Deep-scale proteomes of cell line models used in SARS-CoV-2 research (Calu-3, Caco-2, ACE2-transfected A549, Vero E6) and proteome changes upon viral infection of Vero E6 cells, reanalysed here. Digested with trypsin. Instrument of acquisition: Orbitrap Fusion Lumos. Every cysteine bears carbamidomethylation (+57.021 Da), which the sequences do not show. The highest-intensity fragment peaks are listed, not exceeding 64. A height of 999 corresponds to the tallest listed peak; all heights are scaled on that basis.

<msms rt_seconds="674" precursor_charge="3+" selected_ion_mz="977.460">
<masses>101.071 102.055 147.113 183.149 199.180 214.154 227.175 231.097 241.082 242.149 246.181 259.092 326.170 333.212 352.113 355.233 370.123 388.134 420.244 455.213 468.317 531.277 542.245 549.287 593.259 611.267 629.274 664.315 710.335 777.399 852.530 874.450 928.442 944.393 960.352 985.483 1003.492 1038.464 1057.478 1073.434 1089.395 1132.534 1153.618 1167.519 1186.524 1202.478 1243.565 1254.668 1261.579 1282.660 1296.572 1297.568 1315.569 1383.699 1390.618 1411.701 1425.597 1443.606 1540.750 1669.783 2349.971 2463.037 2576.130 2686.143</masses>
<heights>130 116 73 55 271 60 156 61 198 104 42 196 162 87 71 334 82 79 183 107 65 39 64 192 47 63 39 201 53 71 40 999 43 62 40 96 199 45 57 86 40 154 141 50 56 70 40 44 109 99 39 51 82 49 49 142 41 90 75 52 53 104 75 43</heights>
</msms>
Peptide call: LLQIIDRDGEEEEEEEEPLDESSVK
Estimated confidence: secure
PTMs: none; Chemical formula: C122H196N30O53; Calculated monoisotopic mass: 2929.3564 Da; Bonds covered: 20 of 24; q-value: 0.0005; Observed mass: 2929.358 Da; Order not shown by the fragments: D6-R7, D8-E10
Fragment annotation: 101.071 is imm(Q), 102.055 is imm(E), 147.113 is y(1), 199.180 is a(2), 214.154 is internal LQ-CO, 227.175 is b(2), 231.097 is internal EE-CO, 241.082 is internal EE-H2O, 242.149 is internal LQ, 246.181 is y(2), 259.092 is internal EE, 326.170 is internal PLD, 333.212 is y(3), 355.233 is b(3), 370.123 is internal EEE-H2O, 388.134 is internal EEE, 420.244 is y(4), 455.213 is internal EPLD, 468.317 is b(4), 531.277 is y(5)-H2O, 542.245 is internal PLDES, 549.287 is y(5), 629.274 is internal PLDESS, 664.315 is y(6), 777.399 is y(7), 852.530 is b(7), 874.450 is y(8), 985.483 is y(9)-H2O, 1003.492 is y(9), 1132.534 is y(10), 1153.618 is b(10), 1243.565 is y(11)-H2O, 1254.668 is a(11), 1261.579 is y(11), 1282.660 is b(11), 1390.618 is y(12), 1411.701 is b(12), 1540.750 is b(13), 1669.783 is b(14), 2349.971 is y(20), 2463.037 is y(21), 2576.130 is y(22)